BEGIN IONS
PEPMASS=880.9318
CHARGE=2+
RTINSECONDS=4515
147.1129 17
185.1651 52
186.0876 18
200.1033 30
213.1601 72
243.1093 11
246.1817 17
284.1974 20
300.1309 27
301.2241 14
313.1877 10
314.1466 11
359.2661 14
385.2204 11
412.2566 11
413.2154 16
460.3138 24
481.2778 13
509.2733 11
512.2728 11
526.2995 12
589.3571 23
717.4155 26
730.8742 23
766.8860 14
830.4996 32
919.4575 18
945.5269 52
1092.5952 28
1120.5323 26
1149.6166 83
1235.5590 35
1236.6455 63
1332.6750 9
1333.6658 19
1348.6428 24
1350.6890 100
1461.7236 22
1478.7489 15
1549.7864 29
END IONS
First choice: GQNLLDGGSPFYTTYK (very high)
Theoretical neutral mass: 1759.8417 Da; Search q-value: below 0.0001
Peaks accounted for:
147.11  y1
186.09  b2
300.13  b3
385.22  a4
413.22  b4
509.27  b5-NH3
512.27  y4
526.30  b5
919.46  y7
1120.53  y10
1235.56  y11
1348.64  y12
1461.72  y13

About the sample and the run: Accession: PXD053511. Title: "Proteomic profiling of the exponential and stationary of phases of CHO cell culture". Sample from Cricetulus griseus. The sample: strain: CHO-K1GS (non-antibody producing); material: cell pellet; medium: CD FortiCHO with 4 mM L-glutamine; treatment: cycloheximide before harvest; dose: 100 µg/ml for 5 min; time: 96 h (exponential phase). The protein sample was treated with trypsin for digestion. The instrument was Orbitrap Eclipse, and the fragmentation method was HCD.